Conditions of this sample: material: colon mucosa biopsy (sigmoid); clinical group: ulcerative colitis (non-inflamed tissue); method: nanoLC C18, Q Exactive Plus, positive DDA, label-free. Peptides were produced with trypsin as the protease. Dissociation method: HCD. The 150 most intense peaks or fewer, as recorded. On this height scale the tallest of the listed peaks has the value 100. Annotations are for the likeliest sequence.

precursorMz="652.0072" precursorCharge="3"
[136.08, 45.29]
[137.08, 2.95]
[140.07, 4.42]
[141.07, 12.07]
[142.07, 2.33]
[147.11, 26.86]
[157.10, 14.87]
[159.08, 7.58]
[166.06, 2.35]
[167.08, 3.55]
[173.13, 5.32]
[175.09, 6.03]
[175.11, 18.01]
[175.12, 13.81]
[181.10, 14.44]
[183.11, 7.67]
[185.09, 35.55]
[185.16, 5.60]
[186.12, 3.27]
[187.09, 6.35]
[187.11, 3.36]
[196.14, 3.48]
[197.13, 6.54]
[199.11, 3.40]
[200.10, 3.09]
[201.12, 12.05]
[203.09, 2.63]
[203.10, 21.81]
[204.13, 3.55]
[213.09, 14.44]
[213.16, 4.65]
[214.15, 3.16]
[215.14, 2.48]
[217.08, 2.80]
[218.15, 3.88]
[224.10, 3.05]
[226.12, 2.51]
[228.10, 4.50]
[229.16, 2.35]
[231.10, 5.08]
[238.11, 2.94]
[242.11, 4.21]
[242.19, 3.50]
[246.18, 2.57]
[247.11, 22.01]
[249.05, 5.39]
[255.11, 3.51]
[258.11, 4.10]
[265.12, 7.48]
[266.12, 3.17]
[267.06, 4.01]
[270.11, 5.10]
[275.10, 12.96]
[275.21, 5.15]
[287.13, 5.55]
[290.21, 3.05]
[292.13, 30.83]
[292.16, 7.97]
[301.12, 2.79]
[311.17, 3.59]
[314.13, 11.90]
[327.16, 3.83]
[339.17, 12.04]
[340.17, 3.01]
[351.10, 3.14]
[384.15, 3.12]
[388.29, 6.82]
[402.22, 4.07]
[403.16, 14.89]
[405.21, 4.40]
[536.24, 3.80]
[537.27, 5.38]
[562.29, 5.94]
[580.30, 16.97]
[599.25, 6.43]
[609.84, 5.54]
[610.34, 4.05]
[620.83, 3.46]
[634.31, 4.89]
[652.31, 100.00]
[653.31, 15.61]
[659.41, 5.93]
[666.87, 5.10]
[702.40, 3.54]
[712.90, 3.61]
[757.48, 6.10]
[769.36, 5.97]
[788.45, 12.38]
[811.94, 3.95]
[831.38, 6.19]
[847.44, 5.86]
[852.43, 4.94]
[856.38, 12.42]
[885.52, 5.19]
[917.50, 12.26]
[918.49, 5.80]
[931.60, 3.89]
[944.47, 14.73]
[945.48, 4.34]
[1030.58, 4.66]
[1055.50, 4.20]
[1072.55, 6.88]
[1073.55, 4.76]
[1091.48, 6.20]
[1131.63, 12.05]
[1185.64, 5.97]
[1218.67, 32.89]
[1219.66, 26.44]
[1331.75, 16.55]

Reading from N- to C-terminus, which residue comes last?
K, lysine.

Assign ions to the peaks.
[(136.08, "imm. Y"), (137.08, "imm. Y M+1"), (147.11, "y1+"), (175.11, "a2+"), (185.09, "b2-H2O+"), (203.10, "b2+"), (275.21, "y2+"), (314.13, "b3-H2O+"), (388.29, "y3+"), (405.21, "internal YQL"), (609.84, "y10++"), (610.34, "y10++ M+1"), (659.41, "y5+"), (788.45, "y6+"), (811.94, "y13++"), (917.50, "y7+"), (918.49, "y7+ M+1"), (1030.58, "y8+"), (1131.63, "y9+"), (1218.67, "y10+"), (1331.75, "y11+")]

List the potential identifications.
TTEYQLSTLEERDIKK
Assignment confidence: 99%
Lower-ranked matches: -

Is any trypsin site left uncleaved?
Yes, 2: after R12 and K15.

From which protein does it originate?
Keratin, type I cytoskeletal 20 (KRT20, P35900), residues 381 to 396.